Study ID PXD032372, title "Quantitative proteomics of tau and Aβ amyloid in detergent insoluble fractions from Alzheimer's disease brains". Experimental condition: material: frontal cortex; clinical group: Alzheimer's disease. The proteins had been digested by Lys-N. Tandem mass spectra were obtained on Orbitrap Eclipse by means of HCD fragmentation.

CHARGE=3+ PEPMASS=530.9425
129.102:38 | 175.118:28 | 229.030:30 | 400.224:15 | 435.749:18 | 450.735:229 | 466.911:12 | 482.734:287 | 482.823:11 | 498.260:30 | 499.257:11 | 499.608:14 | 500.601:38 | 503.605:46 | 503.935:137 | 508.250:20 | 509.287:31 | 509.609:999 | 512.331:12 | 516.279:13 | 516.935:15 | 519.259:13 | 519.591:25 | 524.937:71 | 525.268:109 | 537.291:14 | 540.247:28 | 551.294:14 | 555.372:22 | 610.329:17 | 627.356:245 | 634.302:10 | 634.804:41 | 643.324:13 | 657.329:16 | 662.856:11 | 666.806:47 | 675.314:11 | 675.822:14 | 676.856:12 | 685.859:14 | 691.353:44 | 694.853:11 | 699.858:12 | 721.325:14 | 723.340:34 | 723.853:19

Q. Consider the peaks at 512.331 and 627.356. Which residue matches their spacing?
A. Gap: 115.025 | Match: aspartate (D) | Residue mass: 115.027

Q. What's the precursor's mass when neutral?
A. Taking the proton mass 1.00728 off the m/z and then multiplying by 3 gives 1589.806 Da.

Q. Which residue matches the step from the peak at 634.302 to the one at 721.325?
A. The spacing comes out at 87.023. That corresponds to serine (S), residue mass 87.032.

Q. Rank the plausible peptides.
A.
1. KLGGRDSRSGSPM[Oxidation]AR (prob. 99%)

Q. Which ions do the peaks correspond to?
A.
| m/z | ion |
|---|---|
| 509.609 | precursor-CH4SO^3 |
| 482.734 | y9^2 |
| 627.356 | b6 |
| 450.735 | y9-CH4SO^2 |
| 525.268 | precursor-NH3^3 |
| 524.937 | precursor-H2O^3 |
| 666.806 | y13-NH3^2 |
| 723.340 | y14-NH3^2 |
| 175.118 | y1 |
| 540.247 | y10^2 |
| 508.250 | y10-CH4SO^2 |
| 435.749 | b8^2 |
| 610.329 | b6-NH3 |
| 657.329 | y7-CH4SO |
| 675.822 | y13^2+i |
| 721.325 | y7 |
| 551.294 | b11^2 |
| 643.324 | y13-CH4SO^2 |
| 512.331 | b5 |
| 699.858 | b14-H2O^2 |
| 499.257 | b10-NH3^2 |
| 675.314 | y13^2 |
| 634.302 | y6 |

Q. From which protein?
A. Myelin basic protein (MBP, P02686), residues 289 to 303.